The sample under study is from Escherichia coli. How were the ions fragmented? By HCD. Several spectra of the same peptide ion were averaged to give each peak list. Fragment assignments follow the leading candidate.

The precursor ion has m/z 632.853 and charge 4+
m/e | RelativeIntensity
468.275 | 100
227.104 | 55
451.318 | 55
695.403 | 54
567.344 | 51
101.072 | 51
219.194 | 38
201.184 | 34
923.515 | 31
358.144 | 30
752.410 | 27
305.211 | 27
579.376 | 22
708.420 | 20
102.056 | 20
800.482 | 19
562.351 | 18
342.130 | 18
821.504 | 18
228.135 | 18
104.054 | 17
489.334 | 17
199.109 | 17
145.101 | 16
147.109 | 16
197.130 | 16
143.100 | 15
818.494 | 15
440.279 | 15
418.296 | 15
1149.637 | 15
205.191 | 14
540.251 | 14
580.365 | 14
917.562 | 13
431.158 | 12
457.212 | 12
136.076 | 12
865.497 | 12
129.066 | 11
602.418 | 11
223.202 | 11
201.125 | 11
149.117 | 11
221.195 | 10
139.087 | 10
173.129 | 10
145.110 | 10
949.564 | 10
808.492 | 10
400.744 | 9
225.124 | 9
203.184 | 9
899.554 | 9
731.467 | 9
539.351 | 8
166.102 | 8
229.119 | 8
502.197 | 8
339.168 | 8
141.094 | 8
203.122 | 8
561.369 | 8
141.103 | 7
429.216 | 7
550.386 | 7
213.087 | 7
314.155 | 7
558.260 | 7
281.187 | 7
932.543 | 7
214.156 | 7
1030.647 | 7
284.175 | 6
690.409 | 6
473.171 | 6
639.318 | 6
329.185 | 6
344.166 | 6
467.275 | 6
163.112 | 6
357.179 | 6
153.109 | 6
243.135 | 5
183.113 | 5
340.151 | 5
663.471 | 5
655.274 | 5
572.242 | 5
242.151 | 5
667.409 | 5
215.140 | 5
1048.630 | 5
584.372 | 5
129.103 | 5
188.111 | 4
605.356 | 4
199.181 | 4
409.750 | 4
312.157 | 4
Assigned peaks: imm. Q = 101.072 | imm. E = 102.056 | imm. M = 104.054 | imm. Y = 136.076 | intact tag = 305.211 | internal TVQ = 329.185 | internal DPE = 342.130 | internal QID = 357.179 | internal PEM = 358.144 | a1 = 440.279 | y1 = 451.318 | internal PEMV = 457.212 | b1 = 468.275 | internal DPEM = 473.171 | a2 = 539.351 | internal PEMVT = 558.260 | y2-H2O = 561.369 | y2-NH3 = 562.351 | b2 = 567.344 | y2 = 579.376 | a3 = 667.409 | y3-H2O = 690.409 | b3 = 695.403 | y3 = 708.420 | b4 = 808.492 | y4 = 821.504 | b5 = 923.515 | y5-NH3 = 932.543 | y5 = 949.564 | y6 = 1048.630
Best hit: [+304.2054]-YVQIDPEMVTVQLEQK[+304.2054] (confidence 99%)
Chemical formula: C99[13C]14H186N26[15N]2O34S
Intensity explained: 46%
Backbone bonds with an ion: 11 of 15
Protein's organism: Escherichia coli
Stretches of unproven order: P6-T10